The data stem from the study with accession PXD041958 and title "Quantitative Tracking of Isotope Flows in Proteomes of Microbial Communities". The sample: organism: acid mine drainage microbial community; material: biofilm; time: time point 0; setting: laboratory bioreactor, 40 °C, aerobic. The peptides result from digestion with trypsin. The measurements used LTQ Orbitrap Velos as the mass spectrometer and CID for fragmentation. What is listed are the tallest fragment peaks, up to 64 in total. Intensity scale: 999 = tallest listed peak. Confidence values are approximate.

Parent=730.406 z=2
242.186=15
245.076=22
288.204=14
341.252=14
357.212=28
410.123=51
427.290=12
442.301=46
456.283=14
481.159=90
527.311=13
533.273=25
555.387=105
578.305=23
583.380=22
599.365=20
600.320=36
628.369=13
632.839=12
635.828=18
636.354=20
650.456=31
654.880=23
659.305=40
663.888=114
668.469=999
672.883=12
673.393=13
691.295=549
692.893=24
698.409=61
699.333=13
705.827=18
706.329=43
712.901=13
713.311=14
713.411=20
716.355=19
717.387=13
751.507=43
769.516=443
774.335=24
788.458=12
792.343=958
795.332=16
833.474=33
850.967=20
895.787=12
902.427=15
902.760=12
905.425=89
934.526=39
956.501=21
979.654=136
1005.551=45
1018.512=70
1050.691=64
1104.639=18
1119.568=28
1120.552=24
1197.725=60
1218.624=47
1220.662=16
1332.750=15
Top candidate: IKVTLITPIAM(ox)ED
Confidence: 0.99
Close rivals: none
Chemical formula: C65H114N14O21S
Bond coverage: 10 of 12
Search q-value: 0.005
Neutral mass: 1458.797 Da
Stretches of unproven order: I1-K2, P8-I9
Fragment annotation:
- y3 +M(ox)ED, 410.12
- y4 +A, 481.16
- y6 +PI, 691.30
- y7 +T, 792.34
- y8 +I, 905.43
- y9 +L, 1018.51
- y10 +T, 1119.57
- y11 +V, 1218.62
- b2 +IK, 242.19
- b3 +V, 341.25
- b4 +T, 442.30
- b5 +L, 555.39
- b6 +I, 668.47
- b7 +T, 769.52
- b9 +PI, 979.65
- b10 +A, 1050.69
- b11 +M(ox), 1197.73
- b11 2+, 599.37
- b12 2+ +E, 663.89
- y2-H2O, 245.08
- y7-H2O, 774.34
- b6-H2O, 650.46
- b7-H2O, 751.51
- b12-H2O 2+, 654.88
- precursor-CH4SO 2+, 698.41
- internal VTLI, 427.29